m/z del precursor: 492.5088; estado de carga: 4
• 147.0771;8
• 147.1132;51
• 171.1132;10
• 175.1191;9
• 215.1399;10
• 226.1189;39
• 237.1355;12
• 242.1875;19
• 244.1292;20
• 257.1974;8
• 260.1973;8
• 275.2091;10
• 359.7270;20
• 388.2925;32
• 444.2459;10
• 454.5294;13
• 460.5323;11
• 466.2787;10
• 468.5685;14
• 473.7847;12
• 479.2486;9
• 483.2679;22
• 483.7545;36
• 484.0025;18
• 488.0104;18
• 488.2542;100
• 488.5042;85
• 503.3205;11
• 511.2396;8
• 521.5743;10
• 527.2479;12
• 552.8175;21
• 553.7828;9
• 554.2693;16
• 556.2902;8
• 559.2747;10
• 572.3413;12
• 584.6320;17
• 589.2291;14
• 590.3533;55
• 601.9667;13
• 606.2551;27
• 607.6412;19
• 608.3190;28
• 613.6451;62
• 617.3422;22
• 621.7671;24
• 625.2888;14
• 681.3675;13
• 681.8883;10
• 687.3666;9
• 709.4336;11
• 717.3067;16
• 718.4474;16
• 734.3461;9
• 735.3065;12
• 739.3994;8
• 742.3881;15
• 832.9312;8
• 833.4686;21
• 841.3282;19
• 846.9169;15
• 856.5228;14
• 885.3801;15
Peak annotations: y1 (147.1132) | int LK (242.1875) | int DK (244.1292) | y2-H2O (257.1974) | y2 (275.2091) | y6 2+ (359.7270) | y3 (388.2925) | int LDKS (444.2459) | y8 2+ (473.7847) | precursor-H2O 4+ (488.0104) | precursor-NH3 4+ (488.2542) | precursor-NH3 4+ iso1 (488.5042) | y4 (503.3205) | b10 2+ (511.2396) | b15 3+ (527.2479) | y10 2+ (552.8175) | y5-H2O (572.3413) | y16 3+ (584.6320) | b6-NH3 (589.2291) | y5 (590.3533) | b6 (606.2551) | b17 3+ (607.6412) | y17 3+ (613.6451) | y11 2+ (617.3422) | b12 2+ (625.2888) | y6 (718.4474) | b7 (734.3461) | y15 2+ (832.9312) | y7 (833.4686) | b16 2+ (846.9169)
Top hit: KSSGMDKESALDKSDLKK, 99%
PTMs: none | Chemical formula: C81H143N23O31S | Mass error: +1.0 ppm | Cleavages seen: 14 of 17 | Taxon: Homo sapiens

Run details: The sample was sourced from Homo sapiens. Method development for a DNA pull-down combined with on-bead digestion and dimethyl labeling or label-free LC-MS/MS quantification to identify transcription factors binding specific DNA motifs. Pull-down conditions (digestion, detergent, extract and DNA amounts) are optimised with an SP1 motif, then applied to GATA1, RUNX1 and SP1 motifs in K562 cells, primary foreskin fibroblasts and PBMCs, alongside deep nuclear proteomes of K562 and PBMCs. Sample conditions: treatment: SP1 motif DNA; method: label-free. Peptides were produced with trypsin as the protease. Dissociation method: HCD.